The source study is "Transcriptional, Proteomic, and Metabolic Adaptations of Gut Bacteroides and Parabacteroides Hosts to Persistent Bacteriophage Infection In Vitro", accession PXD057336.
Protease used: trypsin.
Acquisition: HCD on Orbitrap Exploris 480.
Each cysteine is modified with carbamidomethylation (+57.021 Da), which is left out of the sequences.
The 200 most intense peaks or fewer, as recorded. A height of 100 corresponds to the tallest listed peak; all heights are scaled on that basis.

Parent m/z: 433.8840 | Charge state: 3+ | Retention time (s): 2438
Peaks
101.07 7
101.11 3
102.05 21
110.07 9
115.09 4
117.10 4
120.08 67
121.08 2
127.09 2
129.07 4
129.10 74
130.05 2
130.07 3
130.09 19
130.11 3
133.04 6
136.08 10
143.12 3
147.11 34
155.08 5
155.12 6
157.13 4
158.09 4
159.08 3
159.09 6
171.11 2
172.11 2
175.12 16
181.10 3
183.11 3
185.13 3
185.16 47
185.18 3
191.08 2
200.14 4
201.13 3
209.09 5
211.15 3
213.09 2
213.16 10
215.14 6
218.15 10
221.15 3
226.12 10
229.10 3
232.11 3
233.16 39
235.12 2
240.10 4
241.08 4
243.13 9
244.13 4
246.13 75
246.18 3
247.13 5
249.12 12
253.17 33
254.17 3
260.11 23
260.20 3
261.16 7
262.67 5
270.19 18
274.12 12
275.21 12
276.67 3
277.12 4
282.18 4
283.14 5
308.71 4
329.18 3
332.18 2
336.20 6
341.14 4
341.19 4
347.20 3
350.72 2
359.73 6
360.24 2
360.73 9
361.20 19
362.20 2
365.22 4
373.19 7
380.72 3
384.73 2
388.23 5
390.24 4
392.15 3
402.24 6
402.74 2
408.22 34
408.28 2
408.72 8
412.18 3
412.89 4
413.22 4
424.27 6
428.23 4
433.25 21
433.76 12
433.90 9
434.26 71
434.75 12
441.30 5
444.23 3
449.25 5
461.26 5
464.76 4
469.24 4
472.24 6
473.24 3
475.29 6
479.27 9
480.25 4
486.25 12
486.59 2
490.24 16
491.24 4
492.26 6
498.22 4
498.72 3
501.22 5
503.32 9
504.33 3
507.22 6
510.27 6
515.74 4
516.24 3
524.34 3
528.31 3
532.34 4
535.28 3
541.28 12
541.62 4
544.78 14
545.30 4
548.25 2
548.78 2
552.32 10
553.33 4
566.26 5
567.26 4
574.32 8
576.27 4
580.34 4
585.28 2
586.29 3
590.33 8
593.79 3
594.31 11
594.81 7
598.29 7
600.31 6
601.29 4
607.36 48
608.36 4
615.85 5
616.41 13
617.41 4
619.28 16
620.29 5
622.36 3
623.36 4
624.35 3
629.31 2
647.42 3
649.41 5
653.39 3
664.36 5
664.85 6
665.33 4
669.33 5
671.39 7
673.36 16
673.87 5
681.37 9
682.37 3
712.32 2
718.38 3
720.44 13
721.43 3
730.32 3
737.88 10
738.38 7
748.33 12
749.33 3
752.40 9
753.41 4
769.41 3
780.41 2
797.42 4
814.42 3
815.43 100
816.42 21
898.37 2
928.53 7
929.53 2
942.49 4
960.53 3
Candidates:
* LRPGQEEEWR (prob. 0.90)
Modified residues: none
Elemental formula: C56H86N18O18
Calculated monoisotopic mass: 1298.6367 Da
Intensity explained: 15%
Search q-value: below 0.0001
Residues whose order the peaks leave open: P3-G4
Fragment annotation: Q immonium 101.07; E immonium 102.05; b2-NH3 2+ 127.09; y1-NH3 158.09; W immonium 159.09; y1 175.12; b2-NH3 253.17; b2-NH3 13C 254.17; b2 270.19; b5 2+ 276.67; b6-H2O 2+ 332.18; b6 2+ 341.19; y2 361.20; y2 13C 362.20; b4 424.27; y3-H2O 472.24; y3 490.24; y3 13C 491.24; y8-NH3 2+ 507.22; y8 2+ 515.74; y8 2+ 13C 516.24; b5 552.32; b5 13C 553.33; y9 2+ 593.79; y4 619.28; y4 13C 620.29; b6 681.37; b6 13C 682.37; y5-H2O 730.32; y5 748.33; y5 13C 749.33